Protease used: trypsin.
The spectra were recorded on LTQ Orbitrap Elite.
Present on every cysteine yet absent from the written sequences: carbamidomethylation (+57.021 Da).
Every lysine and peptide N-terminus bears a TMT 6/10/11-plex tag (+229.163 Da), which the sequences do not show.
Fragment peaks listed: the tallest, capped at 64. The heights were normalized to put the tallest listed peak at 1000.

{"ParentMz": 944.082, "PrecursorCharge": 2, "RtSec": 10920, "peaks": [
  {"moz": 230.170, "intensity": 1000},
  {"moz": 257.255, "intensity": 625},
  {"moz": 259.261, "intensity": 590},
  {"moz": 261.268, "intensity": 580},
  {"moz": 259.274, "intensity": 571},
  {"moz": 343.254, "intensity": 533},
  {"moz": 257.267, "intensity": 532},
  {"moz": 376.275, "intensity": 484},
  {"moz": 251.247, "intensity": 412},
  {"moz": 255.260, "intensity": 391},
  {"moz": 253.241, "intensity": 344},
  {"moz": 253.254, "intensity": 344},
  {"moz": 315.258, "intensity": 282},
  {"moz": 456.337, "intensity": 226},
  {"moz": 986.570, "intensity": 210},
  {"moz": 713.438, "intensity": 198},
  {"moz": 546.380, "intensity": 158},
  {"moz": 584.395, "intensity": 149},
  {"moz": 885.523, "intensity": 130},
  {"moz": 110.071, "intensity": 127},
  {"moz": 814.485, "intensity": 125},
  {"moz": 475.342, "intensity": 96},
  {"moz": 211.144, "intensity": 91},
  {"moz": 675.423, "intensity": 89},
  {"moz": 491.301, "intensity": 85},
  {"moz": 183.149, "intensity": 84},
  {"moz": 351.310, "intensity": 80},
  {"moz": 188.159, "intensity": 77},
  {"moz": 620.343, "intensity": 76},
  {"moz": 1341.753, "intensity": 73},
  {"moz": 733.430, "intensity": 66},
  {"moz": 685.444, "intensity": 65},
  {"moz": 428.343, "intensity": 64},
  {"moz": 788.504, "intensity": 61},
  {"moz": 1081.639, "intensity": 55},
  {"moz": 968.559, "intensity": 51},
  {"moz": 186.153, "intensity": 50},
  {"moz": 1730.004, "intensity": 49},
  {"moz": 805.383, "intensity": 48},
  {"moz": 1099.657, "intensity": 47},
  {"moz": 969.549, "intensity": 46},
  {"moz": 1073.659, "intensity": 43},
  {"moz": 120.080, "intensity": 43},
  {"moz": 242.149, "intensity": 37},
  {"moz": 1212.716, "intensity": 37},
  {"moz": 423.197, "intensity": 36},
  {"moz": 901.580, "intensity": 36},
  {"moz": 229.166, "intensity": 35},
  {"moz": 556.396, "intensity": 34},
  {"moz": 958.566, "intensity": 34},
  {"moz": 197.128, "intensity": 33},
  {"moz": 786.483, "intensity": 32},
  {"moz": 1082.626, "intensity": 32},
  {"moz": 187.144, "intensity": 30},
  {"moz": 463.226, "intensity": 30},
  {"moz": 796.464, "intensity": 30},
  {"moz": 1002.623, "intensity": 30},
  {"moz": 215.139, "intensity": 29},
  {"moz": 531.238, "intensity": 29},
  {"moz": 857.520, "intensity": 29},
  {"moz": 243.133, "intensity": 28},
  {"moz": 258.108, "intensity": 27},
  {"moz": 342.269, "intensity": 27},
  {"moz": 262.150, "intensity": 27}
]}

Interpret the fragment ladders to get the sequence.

Precursor (2+) at m/z 944.082: neutral mass 1886.149 Da.

y-ion series, C-terminus onward, starting at 19.018 (water plus a proton):
y1 376.275: +357.257 = K(+229.16)
y2 475.342: +99.067 = V
y3 546.380: +71.038 = A
y4 675.423: +129.043 = E
y5 788.504: +113.081 = L/I
What is left from the last y ion to MH+: 1098.65 = an unread stretch

The b ladder begins at 1.007 (a proton) and is read from the N-terminus:
b1 343.254: +342.247 = L/I with the terminal +229.16
b2 456.337: +113.083 = L/I
b3 584.395: +128.058 = Q
b4 713.438: +129.043 = E
b5 814.485: +101.047 = T
b6 885.523: +71.038 = A
b7 986.570: +101.047 = T
b8 1099.657: +113.087 = L/I

The peptide matched here is LIQETATIIEAVK; its mass is calculated as 1886.149 Da. The ladders do not distinguish L from I.

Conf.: 99%
Assignments: 230.170 is intact tag, 315.258 is a1, 343.254 is b1, 376.275 is y1, 428.343 is a2, 456.337 is b2, 475.342 is y2, 546.380 is y3, 556.396 is a3, 584.395 is b3, 675.423 is y4, 685.444 is a4, 713.438 is b4, 788.504 is y5, 814.485 is b5, 885.523 is b6, 968.559 is b7-H2O, 969.549 is b7-NH3, 986.570 is b7, 1081.639 is b8-H2O, 1082.626 is b8-NH3, 1099.657 is b8